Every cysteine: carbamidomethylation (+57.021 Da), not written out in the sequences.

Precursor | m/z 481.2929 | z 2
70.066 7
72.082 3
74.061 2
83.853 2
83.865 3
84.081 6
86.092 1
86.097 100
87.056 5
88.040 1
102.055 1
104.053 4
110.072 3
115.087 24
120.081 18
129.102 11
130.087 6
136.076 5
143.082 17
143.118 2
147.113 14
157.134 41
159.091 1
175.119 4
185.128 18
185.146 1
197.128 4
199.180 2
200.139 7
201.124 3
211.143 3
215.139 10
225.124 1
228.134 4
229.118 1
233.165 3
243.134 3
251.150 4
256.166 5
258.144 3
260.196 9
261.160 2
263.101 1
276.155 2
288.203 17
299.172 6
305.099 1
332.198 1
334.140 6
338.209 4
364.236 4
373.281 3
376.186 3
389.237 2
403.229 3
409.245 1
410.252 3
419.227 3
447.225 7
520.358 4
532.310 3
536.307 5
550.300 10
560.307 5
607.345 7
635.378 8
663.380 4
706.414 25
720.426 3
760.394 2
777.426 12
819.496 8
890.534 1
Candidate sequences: {"AAIADFLLK": "probable, 90%"}
PTMs: none
Matched intensity: 64%
Backbone bonds with an ion: 7 of 8
Source protein: Dipeptidyl peptidase 3 (PSYICH_LOCUS7963, A0A9P0CVY9)
Location: 596-604
Observed mass: 960.571 Da
Order not shown by the fragments: D5-F6
Marked peaks: 86.097 is L/I immonium | 157.134 is internal-AI-CO | 706.414 is y6 | 115.087 is a2 | 120.081 is F immonium | 185.128 is internal-AI | 143.082 is b2 | 147.113 is y1 | 129.102 is y1-H2O | 260.196 is y2 | 635.378 is y5 | 819.496 is y7 | 447.225 is internal-IADF | 334.140 is internal-ADF | 130.087 is y1-NH3 | 84.081 is K-NH3 immonium | 256.166 is b3 | 373.281 is y3 | 410.252 is y7^2 | 233.165 is internal-FL-CO | 376.186 is internal-DFL | 261.160 is internal-FL | 263.101 is internal-DF | 88.040 is D immonium | 890.534 is y8

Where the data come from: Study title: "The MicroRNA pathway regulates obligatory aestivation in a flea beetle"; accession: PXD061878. Species of origin: Psylliodes chrysocephalus. The sample: material: whole body, adult females (pool of 4). Proteins were subjected to digestion with trypsin. The peptide ions were fragmented by HCD; the mass spectrometer was Q Exactive.